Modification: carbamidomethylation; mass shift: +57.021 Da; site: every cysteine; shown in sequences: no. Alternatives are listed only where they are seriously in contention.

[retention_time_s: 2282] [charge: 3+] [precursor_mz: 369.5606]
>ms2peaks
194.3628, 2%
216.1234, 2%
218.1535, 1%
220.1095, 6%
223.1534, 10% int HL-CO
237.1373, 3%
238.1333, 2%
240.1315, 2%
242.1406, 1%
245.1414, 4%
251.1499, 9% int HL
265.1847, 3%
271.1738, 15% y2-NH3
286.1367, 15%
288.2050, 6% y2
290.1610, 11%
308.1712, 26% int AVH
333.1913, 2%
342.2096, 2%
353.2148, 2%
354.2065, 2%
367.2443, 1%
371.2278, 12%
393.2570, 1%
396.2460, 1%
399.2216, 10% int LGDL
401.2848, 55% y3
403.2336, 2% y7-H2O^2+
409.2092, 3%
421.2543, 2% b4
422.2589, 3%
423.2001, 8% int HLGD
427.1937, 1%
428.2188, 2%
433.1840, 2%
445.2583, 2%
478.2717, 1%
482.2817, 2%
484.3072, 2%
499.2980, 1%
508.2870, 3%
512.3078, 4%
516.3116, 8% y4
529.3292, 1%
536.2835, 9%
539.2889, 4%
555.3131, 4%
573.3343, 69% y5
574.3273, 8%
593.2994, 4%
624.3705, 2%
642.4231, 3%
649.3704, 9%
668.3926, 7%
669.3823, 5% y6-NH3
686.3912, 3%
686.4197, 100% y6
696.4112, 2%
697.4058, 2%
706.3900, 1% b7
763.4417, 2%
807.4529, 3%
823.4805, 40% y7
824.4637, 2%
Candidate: IAVHLGDLLR
Estimated confidence: confident, 99%
Mods: none
Chemical formula: C50H87N15O13
Theoretical neutral mass: 1105.6608 Da
Precursor error: -0.7 ppm
Backbone bonds with an ion: 6 of 9
Source protein: Aminopeptidase N (pepN, P37893)

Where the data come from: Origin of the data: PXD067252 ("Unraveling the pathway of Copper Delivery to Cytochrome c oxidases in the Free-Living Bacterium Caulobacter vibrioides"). Sample: Caulobacter vibrioides NA1000. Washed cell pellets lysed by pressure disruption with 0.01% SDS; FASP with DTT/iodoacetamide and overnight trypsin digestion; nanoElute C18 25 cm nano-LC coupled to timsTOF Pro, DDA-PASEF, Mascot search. Recorded for this sample: strain: NA1000; material: whole cells. Enzyme: trypsin. Measured on timsTOF Pro.